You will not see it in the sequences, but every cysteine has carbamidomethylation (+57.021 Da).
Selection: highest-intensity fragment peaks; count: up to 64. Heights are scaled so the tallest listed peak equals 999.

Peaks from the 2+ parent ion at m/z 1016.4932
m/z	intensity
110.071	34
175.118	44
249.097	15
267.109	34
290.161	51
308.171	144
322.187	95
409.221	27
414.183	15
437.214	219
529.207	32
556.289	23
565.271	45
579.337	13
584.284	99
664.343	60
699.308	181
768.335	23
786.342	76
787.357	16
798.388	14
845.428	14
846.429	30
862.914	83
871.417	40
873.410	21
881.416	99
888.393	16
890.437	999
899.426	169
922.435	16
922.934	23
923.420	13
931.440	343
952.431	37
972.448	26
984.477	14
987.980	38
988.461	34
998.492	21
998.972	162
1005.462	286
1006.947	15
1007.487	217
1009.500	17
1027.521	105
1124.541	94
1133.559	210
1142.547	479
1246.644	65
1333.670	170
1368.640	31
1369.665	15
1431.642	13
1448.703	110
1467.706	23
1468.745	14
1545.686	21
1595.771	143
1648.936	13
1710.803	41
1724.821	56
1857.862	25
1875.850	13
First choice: GLHEFDSLKDPEVNEFR
Posterior probability: 99%
Runners-up: none close
Modified residues: none | Molecular formula: C90H134N24O30 | Error: +1.0 ppm | Backbone bonds with an ion: 14 of 16 | Stretches of unproven order: P11-E12, N14-E15
Assigned peaks:
| m/z | ion |
|---|---|
| 110.071 | immonium H |
| 175.118 | y1 |
| 249.097 | internal HE-H2O |
| 267.109 | internal HE |
| 290.161 | b3-H2O |
| 308.171 | b3 |
| 322.187 | y2 |
| 409.221 | a4 |
| 437.214 | b4 |
| 529.207 | internal HEFD |
| 556.289 | a5 |
| 565.271 | y4 |
| 584.284 | b5 |
| 664.343 | y5 |
| 699.308 | b6 |
| 768.335 | b7-H2O |
| 786.342 | b7 |
| 798.388 | y13 2+ |
| 862.914 | y14 2+ |
| 873.410 | y7-NH3 |
| 881.416 | b8-H2O |
| 890.437 | y7 |
| 899.426 | b8 |
| 922.435 | y15-H2O 2+ |
| 922.934 | y15-NH3 2+ |
| 931.440 | y15 2+ |
| 987.980 | y16 2+ |
| 1005.462 | y8 |
| 1007.487 | parent-H2O 2+ |
| 1027.521 | b9 |
| 1124.541 | b10-H2O |
| 1133.559 | y9 |
| 1142.547 | b10 |
| 1246.644 | y10 |
| 1333.670 | y11 |
| 1368.640 | b12 |
| 1448.703 | y12 |
| 1467.706 | b13 |
| 1595.771 | y13 |
| 1710.803 | b15 |
| 1724.821 | y14 |
| 1857.862 | b16 |

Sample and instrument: Experimental condition: run type: standard. The spectra were recorded with HCD fragmentation. The peptides are synthetic standards.